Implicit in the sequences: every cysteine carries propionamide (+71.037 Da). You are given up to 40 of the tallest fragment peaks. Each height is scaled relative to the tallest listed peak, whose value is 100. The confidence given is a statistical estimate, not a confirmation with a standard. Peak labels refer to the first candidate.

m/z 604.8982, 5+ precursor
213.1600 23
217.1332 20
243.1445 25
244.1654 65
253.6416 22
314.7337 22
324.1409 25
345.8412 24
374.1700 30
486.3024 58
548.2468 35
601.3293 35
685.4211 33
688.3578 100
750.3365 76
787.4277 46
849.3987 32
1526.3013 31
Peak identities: 244.1654: y2 | 486.3024: y5 | 601.3293: y6 | 688.3578: y7 | 787.4277: y8 | 548.2468: b4 | 750.3365: b6 | 849.3987: b7 | 243.1445: internal-GGK | 374.1700: internal-PFE
Best candidate: RFEDTTVQADM(ox)KHWPFEVVSDGGKPK
Assignment confidence: 0.80
Neutral mass: 3019.455 Da

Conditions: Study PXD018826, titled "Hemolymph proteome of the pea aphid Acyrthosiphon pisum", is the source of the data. The sample under study is from Acyrthosiphon pisum. The study asks whether facultative bacterial symbionts of the pea aphid affect phenoloxidase, a key innate immune enzyme, in hemolymph under normal and stressed conditions. For the proteomics part, cell-free hemolymph pooled from adults of one aphid clone was separated on 2D gels and major spots were identified by LC-MS/MS. Sample conditions: strain: LL01; material: hemolymph; extract: hemolymph supernatant, 2D gel spot, trypsin digest; fraction: 2D gel spot 7. The peptides come from proteins digested with trypsin. MS used: Q Exactive.